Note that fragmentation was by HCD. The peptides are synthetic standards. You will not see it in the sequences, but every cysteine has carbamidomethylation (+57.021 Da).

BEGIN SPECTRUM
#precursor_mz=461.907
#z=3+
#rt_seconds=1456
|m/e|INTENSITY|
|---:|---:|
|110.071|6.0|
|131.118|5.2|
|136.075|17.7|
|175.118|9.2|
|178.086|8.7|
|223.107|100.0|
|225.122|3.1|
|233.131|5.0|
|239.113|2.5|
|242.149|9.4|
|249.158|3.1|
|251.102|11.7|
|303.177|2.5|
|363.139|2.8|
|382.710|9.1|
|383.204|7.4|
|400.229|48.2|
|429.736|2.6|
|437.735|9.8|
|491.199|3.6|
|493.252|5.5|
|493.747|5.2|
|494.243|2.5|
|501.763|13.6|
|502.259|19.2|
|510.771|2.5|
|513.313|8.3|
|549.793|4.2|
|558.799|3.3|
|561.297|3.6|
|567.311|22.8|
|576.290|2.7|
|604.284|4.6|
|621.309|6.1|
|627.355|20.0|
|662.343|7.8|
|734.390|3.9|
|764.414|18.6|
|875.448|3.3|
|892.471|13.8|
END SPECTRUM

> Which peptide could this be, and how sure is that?
SYLQQHNIPQR
Certainty: 0.99

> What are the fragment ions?
110.07 [imm H], 136.08 [imm Y], 175.12 [y1], 223.11 [a2], 242.15 [internal-LQ], 251.10 [b2], 303.18 [y2], 382.71 [y6^2+], 383.20 [y3-17], 400.23 [y3], 493.25 [internal-QHNI], 502.26 [y8-17^2+], 510.77 [y8^2+], 513.31 [y4], 558.80 [y9-17^2+], 567.31 [y9^2+], 627.36 [y5], 764.41 [y6], 875.45 [y7-17], 892.47 [y7]

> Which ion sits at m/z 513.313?
The peak at m/z 513.313 comes from y4, that is, the last 4 residues (IPQR), charge 1+.

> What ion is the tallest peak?
The peak at m/z 223.107 comes from a2, that is, the first 2 residues (SY), charge 1+, minus CO.

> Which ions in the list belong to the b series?
b2.